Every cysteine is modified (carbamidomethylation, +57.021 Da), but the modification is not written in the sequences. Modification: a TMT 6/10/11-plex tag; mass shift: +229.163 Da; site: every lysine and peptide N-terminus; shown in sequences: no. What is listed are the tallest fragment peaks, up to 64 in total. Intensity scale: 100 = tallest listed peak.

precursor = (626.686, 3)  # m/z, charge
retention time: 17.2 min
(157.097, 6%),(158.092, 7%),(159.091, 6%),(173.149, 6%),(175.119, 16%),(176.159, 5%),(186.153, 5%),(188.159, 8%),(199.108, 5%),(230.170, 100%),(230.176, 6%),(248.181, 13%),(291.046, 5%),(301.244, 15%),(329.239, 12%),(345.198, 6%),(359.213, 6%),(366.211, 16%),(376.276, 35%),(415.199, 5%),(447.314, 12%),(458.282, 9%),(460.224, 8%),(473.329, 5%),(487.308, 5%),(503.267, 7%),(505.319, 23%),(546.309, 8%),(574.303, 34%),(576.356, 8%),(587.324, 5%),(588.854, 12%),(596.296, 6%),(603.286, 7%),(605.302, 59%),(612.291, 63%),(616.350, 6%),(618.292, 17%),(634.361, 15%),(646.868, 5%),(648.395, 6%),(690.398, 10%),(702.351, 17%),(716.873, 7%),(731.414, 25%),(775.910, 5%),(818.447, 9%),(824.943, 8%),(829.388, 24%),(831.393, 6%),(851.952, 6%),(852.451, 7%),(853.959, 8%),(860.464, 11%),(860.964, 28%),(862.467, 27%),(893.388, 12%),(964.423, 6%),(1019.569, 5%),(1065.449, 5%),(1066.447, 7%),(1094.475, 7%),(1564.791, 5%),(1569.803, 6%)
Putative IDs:
1) VEEDEKNEAK: 99%
Chemical formula: C72[13C]12H139N16[15N]3O28
Calculated monoisotopic mass: 1877.0351 Da
Matched intensity: 28%
Bond coverage: 9 of 9
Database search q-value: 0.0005
Source protein: Transmembrane inner ear (Tmie, A0ABK0KZC1)
Location: 293-302
Protein's organism: Rattus norvegicus
Precursor neutral mass: 1877.036 Da
Ion assignments:
(157.097, 6%) "?",(158.092, 7%) "?",(159.091, 6%) "?",(173.149, 6%) "?",(175.119, 16%) "?",(176.159, 5%) "?",(186.153, 5%) "?",(188.159, 8%) "?",(199.108, 5%) "?",(230.170, 100%) "tag ion",(230.176, 6%) "?",(248.181, 13%) "?",(291.046, 5%) "?",(301.244, 15%) "a(1)",(329.239, 12%) "b(1)",(345.198, 6%) "?",(359.213, 6%) "?",(366.211, 16%) "?",(376.276, 35%) "y(1)",(415.199, 5%) "?",(447.314, 12%) "y(2)",(458.282, 9%) "b(2)",(460.224, 8%) "?",(473.329, 5%) "?",(487.308, 5%) "?",(503.267, 7%) "?",(505.319, 23%) "?",(546.309, 8%) "?",(574.303, 34%) "?",(576.356, 8%) "y(3)",(587.324, 5%) "b(3)",(588.854, 12%) "y(6)²⁺",(596.296, 6%) "?",(603.286, 7%) "?",(605.302, 59%) "?",(612.291, 63%) "?",(616.350, 6%) "?",(618.292, 17%) "?",(634.361, 15%) "?",(646.868, 5%) "?",(648.395, 6%) "?",(690.398, 10%) "y(4)",(702.351, 17%) "b(4)",(716.873, 7%) "?",(731.414, 25%) "?",(775.910, 5%) "?",(818.447, 9%) "?",(824.943, 8%) "?",(829.388, 24%) "?",(831.393, 6%) "b(5)",(851.952, 6%) "?",(852.451, 7%) "?",(853.959, 8%) "?",(860.464, 11%) "?",(860.964, 28%) "?",(862.467, 27%) "?",(893.388, 12%) "?",(964.423, 6%) "?",(1019.569, 5%) "?",(1065.449, 5%) "?",(1066.447, 7%) "?",(1094.475, 7%) "?",(1564.791, 5%) "?",(1569.803, 6%) "?"

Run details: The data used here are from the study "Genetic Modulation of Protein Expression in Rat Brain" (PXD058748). Species of origin: Rattus norvegicus. Experimental condition: material: whole brain. The peptides come from proteins digested with trypsin. For these measurements the instrument was Orbitrap Fusion and fragmentation was done by HCD.